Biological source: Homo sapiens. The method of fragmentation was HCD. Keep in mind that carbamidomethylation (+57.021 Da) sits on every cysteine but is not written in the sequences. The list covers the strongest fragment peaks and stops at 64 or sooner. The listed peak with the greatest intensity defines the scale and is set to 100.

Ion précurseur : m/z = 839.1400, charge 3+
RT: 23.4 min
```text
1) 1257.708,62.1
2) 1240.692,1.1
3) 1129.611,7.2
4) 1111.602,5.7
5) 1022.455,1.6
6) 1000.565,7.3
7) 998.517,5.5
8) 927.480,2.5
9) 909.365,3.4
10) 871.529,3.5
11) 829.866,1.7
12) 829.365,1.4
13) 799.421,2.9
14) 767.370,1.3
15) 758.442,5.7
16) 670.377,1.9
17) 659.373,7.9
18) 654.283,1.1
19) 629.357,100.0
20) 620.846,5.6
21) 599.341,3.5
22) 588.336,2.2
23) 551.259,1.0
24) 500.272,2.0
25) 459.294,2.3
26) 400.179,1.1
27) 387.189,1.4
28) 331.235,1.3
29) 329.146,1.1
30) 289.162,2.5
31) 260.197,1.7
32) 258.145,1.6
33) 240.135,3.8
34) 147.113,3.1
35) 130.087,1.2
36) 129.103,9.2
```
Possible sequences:
* FHM(ox)KVSVYPLAPLREALSQALK at M+1, outside chance, 20%
* LQLFGLTTQQQKEELVAQ(deam)KRR, outside chance, 10%
* LQ(deam)LFGLTTQQQKEELVAQKRR, outside chance, 10%
Fragment ions under the best match: 129.103 y1-H2O; 147.113 y1; 459.294 y4; 260.197 y2; 331.235 y3; 130.087 y1-NH3